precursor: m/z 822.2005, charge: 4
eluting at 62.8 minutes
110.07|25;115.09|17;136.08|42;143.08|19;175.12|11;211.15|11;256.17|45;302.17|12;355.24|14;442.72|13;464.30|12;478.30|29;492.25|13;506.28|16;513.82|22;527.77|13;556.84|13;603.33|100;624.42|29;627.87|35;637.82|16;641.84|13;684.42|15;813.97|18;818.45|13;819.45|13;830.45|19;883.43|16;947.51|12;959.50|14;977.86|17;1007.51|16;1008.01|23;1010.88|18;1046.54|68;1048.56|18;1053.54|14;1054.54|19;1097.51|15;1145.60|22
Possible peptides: {"AALVLRPPHALDLMQLYTHVSENLPPYAR": 0.99}
Modified residues: none | Matched intensity: 80% | Cleavages seen: 16 of 28 | Protein's organism: Homo sapiens | Stretches of unproven order: L5-R6, P7-H9, L11-D12, L13-Q15, L16-T18, N23-L24, P26-A28
Annotation: 603.33 [y5]; 1046.54 [y9]; 256.17 [b3]; 136.08 [imm. Y]; 627.87 [b12²⁺]; 624.42 [b6]; 478.30 [b9²⁺]; 110.07 [imm. H]; 1008.01 [y17-NH3²⁺]; 1145.60 [y10]; 513.82 [b10²⁺]; 830.45 [y7]; 143.08 [b2]; 1010.88 [y26³⁺]; 813.97 [b15²⁺]; 1048.56 [y27³⁺]; 977.86 [y25³⁺]; 115.09 [a2]; 506.28 [y4]; 1007.51 [y17-H2O²⁺]; 959.50 [y8]; 355.24 [b4]; 819.45 [b22³⁺]; 641.84 [y11²⁺]; 464.30 [internal LRPP]; 302.17 [y5²⁺]; 211.15 [internal LP]; 175.12 [y1]

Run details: The biological material was derived from Homo sapiens. Peptide fragmentation: HCD.